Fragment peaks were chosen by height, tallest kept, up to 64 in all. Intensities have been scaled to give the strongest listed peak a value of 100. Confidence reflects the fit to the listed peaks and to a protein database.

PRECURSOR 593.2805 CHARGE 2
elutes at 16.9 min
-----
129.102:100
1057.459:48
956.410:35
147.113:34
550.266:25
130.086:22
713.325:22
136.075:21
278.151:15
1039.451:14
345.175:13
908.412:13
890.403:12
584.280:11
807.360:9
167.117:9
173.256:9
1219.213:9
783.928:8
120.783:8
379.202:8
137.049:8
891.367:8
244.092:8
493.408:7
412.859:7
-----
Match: KTDQYGNTMK (confidence 0.99)
Modifications: none
Molecular formula: C49H80N14O18S
Calculated monoisotopic mass: 1184.5496 Da
Precursor mass error: -2.6 ppm
Bonds covered: 8 of 9
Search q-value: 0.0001
Protein match: Chromatin-remodeling ATPase INO80 (AXG93_163s1330, A0A176VCC5)
Location: 209-218
Species: Marchantia polymorpha
Precursor neutral mass: 1184.546 Da
Order not fixed by the main ion series: G6-N7
Peaks accounted for: y(1) +K = 147.113, y(2) +M = 278.151, y(3) +T = 379.202, y(5) +GN = 550.266, y(6) +Y = 713.325, y(8) +DQ = 956.410, y(9) +T = 1057.459, b(3) +KTD = 345.175, b(7) = 807.360, b(8) +T = 908.412, b(9) +M = 1039.451, y(1)-H2O = 129.102, y(1)-NH3 = 130.086, b(8)-H2O = 890.403, b(8)-NH3 = 891.367, precursor-H2O^2+ = 584.280, int(DQ) = 244.092, immonium Y = 136.075

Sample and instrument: The sample was sourced from Marchantia polymorpha. The sample was digested using trypsin. Peptides were fragmented with HCD and the spectra were recorded on Orbitrap Exploris 480.